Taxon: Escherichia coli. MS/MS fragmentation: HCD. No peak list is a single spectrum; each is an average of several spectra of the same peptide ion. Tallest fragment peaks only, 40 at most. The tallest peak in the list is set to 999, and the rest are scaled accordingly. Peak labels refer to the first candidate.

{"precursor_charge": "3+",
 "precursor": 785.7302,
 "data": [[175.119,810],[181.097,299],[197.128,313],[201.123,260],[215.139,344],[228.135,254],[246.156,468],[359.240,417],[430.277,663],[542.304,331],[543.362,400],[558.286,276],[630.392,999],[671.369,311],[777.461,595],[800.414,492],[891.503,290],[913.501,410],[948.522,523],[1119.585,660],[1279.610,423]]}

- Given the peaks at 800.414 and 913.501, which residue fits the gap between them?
  Between the peaks lies a gap of 113.087, matching leucine or isoleucine (L/I), for which the residue mass is 113.084.

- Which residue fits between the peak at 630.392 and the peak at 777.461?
  The difference is 147.069, which corresponds to phenylalanine (F), residue mass 147.068.

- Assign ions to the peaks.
  630.392 = y6 | 175.119 = y1 | 430.277 = y4 | 1119.585 = y11 | 777.461 = y7 | 948.522 = y9 | 800.414 = b8 | 246.156 = y2 | 1279.610 = y12 | 359.240 = y3 | 913.501 = b9 | 543.362 = y5 | 671.369 = b7 | 891.503 = y8 | 558.286 = b6 | 201.123 = internal-SL

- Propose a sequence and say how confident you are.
  GSKGDLLELYC[+57.0215]GNGNFSLALAR (prob. 99%)

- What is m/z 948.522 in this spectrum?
  Peak at m/z 948.522, assigned y9: the last 9 residues (GNFSLALAR), charge 1+.

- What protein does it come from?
  tRNA/tmRNA (uracil-C(5))-methyltransferase (trmA, P23003), residues 209 to 230.

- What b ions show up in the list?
  b6, b7, b8 and b9.